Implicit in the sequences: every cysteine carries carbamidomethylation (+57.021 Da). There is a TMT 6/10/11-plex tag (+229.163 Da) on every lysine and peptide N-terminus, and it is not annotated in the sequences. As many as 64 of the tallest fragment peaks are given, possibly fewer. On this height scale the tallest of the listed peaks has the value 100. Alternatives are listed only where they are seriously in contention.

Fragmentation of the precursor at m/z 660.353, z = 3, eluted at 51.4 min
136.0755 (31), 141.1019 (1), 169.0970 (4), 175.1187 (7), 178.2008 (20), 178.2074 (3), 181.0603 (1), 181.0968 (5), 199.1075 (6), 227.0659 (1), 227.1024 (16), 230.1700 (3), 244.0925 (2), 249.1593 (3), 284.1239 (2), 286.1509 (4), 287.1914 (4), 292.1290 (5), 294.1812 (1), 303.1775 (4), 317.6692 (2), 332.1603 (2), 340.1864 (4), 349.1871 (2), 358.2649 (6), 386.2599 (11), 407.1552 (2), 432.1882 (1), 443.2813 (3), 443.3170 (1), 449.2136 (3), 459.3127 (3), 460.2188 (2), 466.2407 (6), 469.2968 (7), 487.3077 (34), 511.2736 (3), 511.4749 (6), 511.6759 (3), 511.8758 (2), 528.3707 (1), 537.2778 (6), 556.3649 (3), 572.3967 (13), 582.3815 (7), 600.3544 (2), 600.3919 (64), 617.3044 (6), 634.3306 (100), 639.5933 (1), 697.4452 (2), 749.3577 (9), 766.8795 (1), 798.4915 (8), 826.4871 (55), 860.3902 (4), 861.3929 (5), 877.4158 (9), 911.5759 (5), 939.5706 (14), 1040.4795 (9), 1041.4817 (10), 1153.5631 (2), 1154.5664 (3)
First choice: GVTLPELYQDPAYQR
Reliability: almost certain, 99%
Runners-up: none
Share of listed intensity explained: 89%
Bond coverage: 14 of 14
Protein: Carnitine O-palmitoyltransferase 2, mitochondrial (Cpt2, P52825)
Location: 567-581
Organism: Mus musculus
Explained peaks: 136.0755 immonium Y, 141.1019 internal PA-28, 169.0970 internal PA, 175.1187 y1, 199.1075 internal PE-28, 227.1024 internal PE, 230.1700 cleaved tag, 244.0925 internal QD, 284.1239 internal DPA, 286.1509 y2-17, 287.1914 b1, 292.1290 internal YQ, 303.1775 y2, 317.6692 y5^2, 332.1603 internal PAY, 340.1864 internal LPE, 358.2649 a2, 386.2599 b2, 407.1552 internal YQD, 449.2136 y3-17, 459.3127 a3, 460.2188 internal PAYQ, 466.2407 y3, 469.2968 b3-18, 487.3077 b3, 537.2778 y4, 572.3967 a4, 582.3815 b4-18, 600.3919 b4, 617.3044 y5-17, 634.3306 y5, 697.4452 b5, 749.3577 y6, 798.4915 a6, 826.4871 b6, 860.3902 y7-17, 861.3929 y7-17+i, 877.4158 y7, 911.5759 a7, 939.5706 b7, 1040.4795 y8, 1041.4817 y8+i, 1153.5631 y9, 1154.5664 y9+i

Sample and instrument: The sample was sourced from Mus musculus. Conditions of this sample: run type: fraction series; material: liver; genotype: Hlcs floxed; time: 24 h fasted; tmt mix: eGFP-injected control and iCre-injected Hlcs liver knockout; fraction: 2. The proteins had been digested by trypsin. Fragmentation by HCD; spectra measured on Orbitrap Fusion Lumos.